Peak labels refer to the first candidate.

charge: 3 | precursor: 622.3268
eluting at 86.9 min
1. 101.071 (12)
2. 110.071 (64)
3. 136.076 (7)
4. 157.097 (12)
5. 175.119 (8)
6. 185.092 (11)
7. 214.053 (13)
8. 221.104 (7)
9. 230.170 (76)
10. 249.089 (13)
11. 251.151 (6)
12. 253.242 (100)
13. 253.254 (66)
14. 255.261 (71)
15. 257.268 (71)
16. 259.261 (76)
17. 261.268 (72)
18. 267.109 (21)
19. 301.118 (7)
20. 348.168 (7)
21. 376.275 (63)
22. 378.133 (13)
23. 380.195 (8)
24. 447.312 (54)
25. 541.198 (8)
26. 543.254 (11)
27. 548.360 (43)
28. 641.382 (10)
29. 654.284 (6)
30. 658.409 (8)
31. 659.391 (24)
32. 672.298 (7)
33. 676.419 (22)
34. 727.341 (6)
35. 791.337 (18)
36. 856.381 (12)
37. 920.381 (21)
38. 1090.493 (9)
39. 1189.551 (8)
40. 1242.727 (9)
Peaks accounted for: 101.071: immonium Q | 110.071: immonium H | 136.076: immonium Y | 185.092: b2-CH4SO | 230.170: tag ion | 249.089: b2 | 376.275: y1 | 378.133: b3 | 380.195: internal-LHE | 447.312: y2 | 541.198: b4 | 543.254: internal-EYLH | 548.360: y3 | 654.284: b5 | 658.409: y4-H2O | 659.391: y4-NH3 | 676.419: y4 | 727.341: b6-CH4SO | 791.337: b6 | 856.381: b7-CH4SO | 920.381: b7 | 1090.493: b9 | 1189.551: b10
Match: TM[Oxidation]EYLHEVAVQTAK[TMT6plex]
Confidence: 99%
Also possible: nothing close
PTMs: oxidation on M2 and a TMT 6/10/11-plex tag on K14; Theoretical neutral mass: 1863.9603 Da; Precursor mass error: -0.9 ppm; Bonds covered: 11 of 13; Protein: Trifunctional enzyme subunit alpha, mitochondrial (MGAL_10B033388, A0A8B6CMG1); Measured neutral mass: 1863.959 Da; Stretches of unproven order: T1-M2, V8-A9

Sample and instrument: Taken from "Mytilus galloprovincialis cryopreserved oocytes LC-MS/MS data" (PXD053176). The biological material was derived from Mytilus galloprovincialis. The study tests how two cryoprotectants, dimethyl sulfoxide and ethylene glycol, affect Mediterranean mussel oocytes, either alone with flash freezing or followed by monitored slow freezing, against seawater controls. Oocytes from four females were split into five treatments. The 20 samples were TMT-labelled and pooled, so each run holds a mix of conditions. Experimental condition: material: oocytes; multiplexed conditions: seawater control, DMSO 1.5 M, ethylene glycol 1.5 M, each cryoprotectant with flash freezing or monitored slow freezing; fraction: 3. Proteolytic enzyme: trypsin. Acquisition was done on LTQ Orbitrap Elite.